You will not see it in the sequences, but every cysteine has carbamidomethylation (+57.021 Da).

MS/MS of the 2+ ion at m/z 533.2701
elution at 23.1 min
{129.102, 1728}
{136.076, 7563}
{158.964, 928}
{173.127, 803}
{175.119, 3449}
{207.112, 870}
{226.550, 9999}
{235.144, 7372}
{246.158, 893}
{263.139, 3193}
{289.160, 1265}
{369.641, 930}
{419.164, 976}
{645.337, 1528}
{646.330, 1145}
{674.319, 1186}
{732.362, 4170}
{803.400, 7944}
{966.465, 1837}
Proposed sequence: VYASLGGENR (0.99)
PTMs: none
Elemental formula: C45H72N14O16
Intensity explained: 66%
Source protein: Transmembrane 9 superfamily member (FOMPIDRAFT_136826, S8G442)
Residues: 392-401
Order taken from the database: L5-E8
Ion assignments:
  136.076 immonium Y
  175.119 y1
  235.144 a2
  263.139 b2
  289.160 y2
  645.337 y6
  732.362 y7
  803.400 y8
  966.465 y9

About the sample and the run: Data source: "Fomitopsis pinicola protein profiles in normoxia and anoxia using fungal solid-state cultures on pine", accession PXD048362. Origin (species): Fomitopsis pinicola. Enzyme used for proteolysis: trypsin. These spectra were measured on Orbitrap Exploris 480.